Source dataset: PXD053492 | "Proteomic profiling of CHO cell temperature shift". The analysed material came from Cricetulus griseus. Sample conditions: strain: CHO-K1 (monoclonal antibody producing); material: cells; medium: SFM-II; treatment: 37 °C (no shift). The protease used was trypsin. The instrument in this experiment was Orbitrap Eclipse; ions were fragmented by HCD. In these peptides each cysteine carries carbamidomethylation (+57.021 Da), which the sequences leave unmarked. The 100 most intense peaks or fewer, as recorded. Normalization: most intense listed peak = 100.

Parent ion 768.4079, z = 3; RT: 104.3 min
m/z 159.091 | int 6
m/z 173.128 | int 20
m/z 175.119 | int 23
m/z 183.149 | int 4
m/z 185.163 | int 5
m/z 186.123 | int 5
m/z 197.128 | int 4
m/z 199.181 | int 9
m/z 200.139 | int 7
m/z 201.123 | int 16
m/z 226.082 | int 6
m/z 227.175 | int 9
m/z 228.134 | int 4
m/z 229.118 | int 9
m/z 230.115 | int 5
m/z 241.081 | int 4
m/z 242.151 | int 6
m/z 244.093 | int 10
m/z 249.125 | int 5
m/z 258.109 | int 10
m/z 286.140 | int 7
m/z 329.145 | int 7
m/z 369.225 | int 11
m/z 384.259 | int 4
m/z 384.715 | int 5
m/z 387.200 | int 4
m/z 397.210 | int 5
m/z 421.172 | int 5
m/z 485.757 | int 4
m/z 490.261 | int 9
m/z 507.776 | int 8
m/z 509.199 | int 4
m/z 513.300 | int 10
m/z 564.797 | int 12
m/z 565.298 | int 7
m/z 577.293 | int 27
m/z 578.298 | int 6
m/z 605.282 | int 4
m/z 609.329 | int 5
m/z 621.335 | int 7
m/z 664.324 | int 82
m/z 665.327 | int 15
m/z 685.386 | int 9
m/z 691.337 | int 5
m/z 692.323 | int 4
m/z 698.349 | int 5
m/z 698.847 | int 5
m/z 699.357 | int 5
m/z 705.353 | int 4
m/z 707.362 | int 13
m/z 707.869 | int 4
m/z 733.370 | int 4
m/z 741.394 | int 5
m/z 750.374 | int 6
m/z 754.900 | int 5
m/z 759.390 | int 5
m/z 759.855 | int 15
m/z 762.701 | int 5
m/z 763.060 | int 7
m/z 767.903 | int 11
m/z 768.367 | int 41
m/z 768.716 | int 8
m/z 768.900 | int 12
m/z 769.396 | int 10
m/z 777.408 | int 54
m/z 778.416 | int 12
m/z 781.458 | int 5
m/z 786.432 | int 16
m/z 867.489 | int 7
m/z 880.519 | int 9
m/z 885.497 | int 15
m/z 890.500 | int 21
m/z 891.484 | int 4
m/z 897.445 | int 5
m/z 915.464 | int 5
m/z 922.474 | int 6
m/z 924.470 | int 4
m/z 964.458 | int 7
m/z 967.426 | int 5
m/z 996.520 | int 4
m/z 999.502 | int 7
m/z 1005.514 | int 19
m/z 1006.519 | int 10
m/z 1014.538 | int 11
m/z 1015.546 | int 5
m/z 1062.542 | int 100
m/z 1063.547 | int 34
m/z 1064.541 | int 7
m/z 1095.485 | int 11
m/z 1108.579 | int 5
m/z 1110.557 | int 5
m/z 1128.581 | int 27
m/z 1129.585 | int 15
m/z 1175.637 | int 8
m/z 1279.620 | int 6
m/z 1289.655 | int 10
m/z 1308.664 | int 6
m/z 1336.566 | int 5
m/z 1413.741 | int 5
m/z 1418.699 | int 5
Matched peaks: 175.119 (y1), 490.261 (y4), 577.293 (y5), 664.324 (y6), 777.408 (y7), 890.500 (y8), 1005.514 (y9), 1062.542 (y10), 1175.637 (y11), 1289.655 (y12), 1418.699 (y13), 759.390 (y14++), 384.259 (b4), 513.300 (b5), 685.386 (b7), 786.432 (b8), 885.497 (b9), 1014.538 (b10), 507.776 (b10++), 1128.581 (b11), 564.797 (b11++), 621.335 (b12++), 1413.741 (b14), 707.362 (b14++), 750.374 (y14-H2O++), 384.715 (b8-H2O++), 867.489 (b9-H2O), 996.520 (b10-H2O), 1110.557 (b11-H2O), 698.349 (b14-H2O++), 698.847 (b14-NH3++), 754.900 (b15-H2O++), 173.128 (TV-CO internal), 186.123 (GK internal), 199.181 (LL-CO internal), 200.139 (NI-CO internal), 201.123 (TV internal), 226.082 (EN-H2O internal), 227.175 (LL internal), 228.134 (NI internal), 229.118 (VE internal), 244.093 (EN internal), 286.140 (IGD internal), 565.298 (b11++ isotope), 578.298 (y5 isotope), 665.327 (y6 isotope), 707.869 (b14++ isotope), 778.416 (y7 isotope), 1006.519 (y9 isotope), 1015.546 (b10 isotope), 1063.547 (y10 isotope), 1129.585 (b11 isotope)
Likeliest peptide: VGKVETATVENIGDLLSSSIDR (99%)
Modifications: none
Molecular formula: C97H167N27O37
Mass error: +0.1 ppm
Cleavages seen: 15 of 21
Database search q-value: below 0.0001
Species: Cricetulus griseus
Stretches of unproven order: V1-V4, T6-A7, S19-D21